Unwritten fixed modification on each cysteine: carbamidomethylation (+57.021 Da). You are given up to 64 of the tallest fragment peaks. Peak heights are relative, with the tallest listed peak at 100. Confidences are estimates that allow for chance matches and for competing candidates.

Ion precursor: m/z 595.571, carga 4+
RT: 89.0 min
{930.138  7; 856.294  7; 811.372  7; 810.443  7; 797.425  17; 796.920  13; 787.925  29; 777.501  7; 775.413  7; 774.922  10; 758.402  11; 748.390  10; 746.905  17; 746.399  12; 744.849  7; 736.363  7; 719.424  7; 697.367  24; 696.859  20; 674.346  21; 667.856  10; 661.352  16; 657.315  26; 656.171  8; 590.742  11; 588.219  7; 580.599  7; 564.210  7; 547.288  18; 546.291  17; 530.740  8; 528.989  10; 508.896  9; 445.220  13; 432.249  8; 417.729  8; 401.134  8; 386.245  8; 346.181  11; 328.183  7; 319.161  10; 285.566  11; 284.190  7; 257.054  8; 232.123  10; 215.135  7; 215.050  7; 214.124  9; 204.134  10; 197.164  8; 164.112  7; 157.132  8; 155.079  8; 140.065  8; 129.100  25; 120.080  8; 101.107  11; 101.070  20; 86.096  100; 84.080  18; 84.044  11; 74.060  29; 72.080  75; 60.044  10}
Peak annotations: 72.080 (imm. V); 74.060 (y1^2+); 84.044 (imm. E-H2O); 84.080 (imm. K-NH3); 86.096 (imm. L/I); 101.070 (imm. Q); 101.107 (a1); 204.134 (y2); 319.161 (y3); 432.249 (y4); 546.291 (y5); 657.315 (y6-NH3); 661.352 (b12^2+); 674.346 (y6); 696.859 (b13^2+); 697.367 (b13^2+ M+1); 746.399 (b14^2+); 746.905 (b14^2+ M+1); 787.925 (b15-H2O^2+); 796.920 (b15^2+); 797.425 (b7-NH3)
Proposed peptide: KECVALLLEHGAAVTLQNLDGK (90%)
Modifications: only the fixed ones
Calculated mass: 2378.2628 Da
Explained intensity: 57%
Cleavages seen: 10 of 21
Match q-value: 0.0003
Precursor neutral mass: 2378.255 Da
Residues whose order the peaks leave open: K1-A12

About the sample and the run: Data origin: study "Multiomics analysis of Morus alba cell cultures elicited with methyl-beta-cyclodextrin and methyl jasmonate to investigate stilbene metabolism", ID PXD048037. Species sampled: Morus alba. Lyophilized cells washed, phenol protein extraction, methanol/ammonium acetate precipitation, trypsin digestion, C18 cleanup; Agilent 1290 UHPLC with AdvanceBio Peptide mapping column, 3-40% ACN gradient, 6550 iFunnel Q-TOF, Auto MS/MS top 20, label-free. The sample: material: suspension culture cells; extract: total protein, phenol extraction, tryptic digest. The protease used was trypsin. MS/MS on 6550 iFunnel Q-TOF LC/MS, fragmentation by CID.